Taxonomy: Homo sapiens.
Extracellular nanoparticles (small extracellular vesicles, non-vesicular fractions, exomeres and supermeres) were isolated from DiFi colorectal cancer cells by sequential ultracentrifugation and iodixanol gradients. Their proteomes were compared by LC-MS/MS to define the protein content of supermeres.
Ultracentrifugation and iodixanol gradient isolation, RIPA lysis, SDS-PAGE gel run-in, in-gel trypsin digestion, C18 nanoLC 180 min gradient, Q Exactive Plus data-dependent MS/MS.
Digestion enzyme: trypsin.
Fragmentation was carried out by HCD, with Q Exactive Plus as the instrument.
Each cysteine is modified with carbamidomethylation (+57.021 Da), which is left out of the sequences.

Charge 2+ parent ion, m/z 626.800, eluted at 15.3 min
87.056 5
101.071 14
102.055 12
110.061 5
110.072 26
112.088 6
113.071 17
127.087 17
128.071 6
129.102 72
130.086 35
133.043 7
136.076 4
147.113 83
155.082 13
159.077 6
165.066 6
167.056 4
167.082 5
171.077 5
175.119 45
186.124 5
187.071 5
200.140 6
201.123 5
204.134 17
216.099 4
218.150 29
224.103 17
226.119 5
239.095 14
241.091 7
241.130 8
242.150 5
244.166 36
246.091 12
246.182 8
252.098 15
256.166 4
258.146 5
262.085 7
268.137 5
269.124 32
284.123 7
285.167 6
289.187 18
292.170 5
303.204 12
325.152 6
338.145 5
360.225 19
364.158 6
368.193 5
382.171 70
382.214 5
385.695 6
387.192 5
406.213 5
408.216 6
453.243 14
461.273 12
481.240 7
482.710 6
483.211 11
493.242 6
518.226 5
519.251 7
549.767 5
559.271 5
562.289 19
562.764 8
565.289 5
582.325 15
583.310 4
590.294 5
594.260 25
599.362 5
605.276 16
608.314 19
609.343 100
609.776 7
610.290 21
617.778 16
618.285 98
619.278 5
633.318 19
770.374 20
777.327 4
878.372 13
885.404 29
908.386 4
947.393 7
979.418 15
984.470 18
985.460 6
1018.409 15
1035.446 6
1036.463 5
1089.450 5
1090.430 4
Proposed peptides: {"(+26)-QNVDHSQEAAK": "90%"}
Calculated mass: 1251.5844 Da
Explained intensity: 45%
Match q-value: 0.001
Protein: Sulfhydryl oxidase 1 (QSOX1, O00391)
Residues whose order the peaks leave open: S6-E8
Peak assignments: {"imm N": 87.056, "imm Q": 101.071, "imm E": 102.055, "imm H": 110.072, "a1": 127.087, "y1-H2O": 129.102, "y1-NH3": 130.086, "y1": 147.113, "b1": 155.082, "y2-H2O": 200.140, "y2-NH3": 201.123, "y2": 218.150, "a2": 241.130, "b2-NH3": 252.098, "b2": 269.124, "y3": 289.187, "b3": 368.193, "y7²⁺": 385.695, "b8²⁺": 482.710, "b4": 483.211, "b9²⁺": 518.226, "y10²⁺": 549.767, "precursor-NH3²⁺": 618.285, "y6": 633.318, "y7": 770.374, "y8": 885.404, "b8-NH3": 947.393, "y9": 984.470, "b9-NH3": 1018.409, "b9": 1035.446, "b10-NH3": 1089.450}